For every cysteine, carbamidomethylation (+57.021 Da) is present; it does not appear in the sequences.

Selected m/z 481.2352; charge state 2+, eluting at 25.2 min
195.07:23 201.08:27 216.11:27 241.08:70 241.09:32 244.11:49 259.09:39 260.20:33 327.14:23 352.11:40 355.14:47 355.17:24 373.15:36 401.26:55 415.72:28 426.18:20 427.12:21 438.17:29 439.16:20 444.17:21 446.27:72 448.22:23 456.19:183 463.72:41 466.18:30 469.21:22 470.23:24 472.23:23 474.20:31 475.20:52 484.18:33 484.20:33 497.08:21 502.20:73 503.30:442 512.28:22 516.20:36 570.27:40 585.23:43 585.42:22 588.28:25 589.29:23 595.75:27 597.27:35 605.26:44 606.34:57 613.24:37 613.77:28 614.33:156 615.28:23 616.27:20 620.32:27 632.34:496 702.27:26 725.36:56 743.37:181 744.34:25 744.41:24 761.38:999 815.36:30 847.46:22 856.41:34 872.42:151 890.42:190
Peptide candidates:
  AEEEGWLK	almost certain
Formula: C43H64N10O15 | Calculated monoisotopic mass: 960.4553 Da | Precursor mass error: +0.6 ppm | Matched intensity: 65% | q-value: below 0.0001 | Species: Caulobacter vibrioides | Observed mass: 960.456 Da
Annotation:
m/z 761.38: y6
m/z 632.34: y5
m/z 503.30: y4
m/z 890.42: y7
m/z 743.37: y6-H2O
m/z 614.33: y5-H2O
m/z 872.42: y7-H2O
m/z 446.27: y3
m/z 244.11: internal GW
m/z 355.14: internal EGW-H2O
m/z 259.09: internal EE
m/z 373.15: internal EGW
m/z 516.20: b5
m/z 260.20: y2
m/z 815.36: b7
m/z 216.11: internal GW-CO
m/z 702.27: b6
m/z 472.23: parent-H2O^2

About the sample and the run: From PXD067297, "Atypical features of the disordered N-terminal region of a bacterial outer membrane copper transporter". Species sampled: Caulobacter vibrioides NA1000. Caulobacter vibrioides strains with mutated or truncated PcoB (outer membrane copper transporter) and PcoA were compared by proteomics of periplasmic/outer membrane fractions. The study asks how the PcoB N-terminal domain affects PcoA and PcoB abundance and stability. Experimental condition: strain: NA1000; medium: PYE. Protease for the digest: trypsin. Acquisition instrument: timsTOF Pro.